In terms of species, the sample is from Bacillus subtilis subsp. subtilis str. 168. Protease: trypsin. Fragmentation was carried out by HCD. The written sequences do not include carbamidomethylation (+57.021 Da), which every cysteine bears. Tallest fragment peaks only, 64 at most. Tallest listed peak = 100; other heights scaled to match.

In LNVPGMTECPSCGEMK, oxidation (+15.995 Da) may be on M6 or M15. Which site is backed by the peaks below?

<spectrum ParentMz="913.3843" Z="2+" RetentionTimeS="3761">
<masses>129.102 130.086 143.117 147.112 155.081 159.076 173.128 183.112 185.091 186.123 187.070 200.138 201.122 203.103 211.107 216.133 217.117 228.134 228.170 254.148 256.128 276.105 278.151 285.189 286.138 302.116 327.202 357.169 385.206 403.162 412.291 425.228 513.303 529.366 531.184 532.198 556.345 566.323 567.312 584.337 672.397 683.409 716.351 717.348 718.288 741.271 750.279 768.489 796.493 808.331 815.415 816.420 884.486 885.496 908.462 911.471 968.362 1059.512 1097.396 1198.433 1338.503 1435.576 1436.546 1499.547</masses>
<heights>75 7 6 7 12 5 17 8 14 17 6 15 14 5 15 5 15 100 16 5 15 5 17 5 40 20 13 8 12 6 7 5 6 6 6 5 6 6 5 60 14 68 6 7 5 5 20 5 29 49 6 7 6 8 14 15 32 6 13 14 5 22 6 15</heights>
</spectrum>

Take y(2) at 278.151, y(7) at 808.331 and y(8) at 968.362: this evidence fits M6 and not M15. The answer is M6, corresponding to LNVPGM[+15.9949]TECPSCGEMK.

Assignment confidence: probable
Fragment matches:
y(1)-18	129.102
y(1)-17	130.086
y(1)	147.112
a(2)	200.138
b(2)-17	211.107
b(2)	228.134
internal VPG	254.148
y(2)	278.151
internal PGM[+15.9949]	302.116
b(3)	327.202
internal PGM[+15.9949]T	403.162
internal PSCGE	531.184
y(13)-18(2+)	741.271
y(13)(2+)	750.279
y(7)	808.331
y(8)	968.362
y(9)	1097.396
y(10)	1198.433
y(12)-64	1338.503
y(13)	1499.547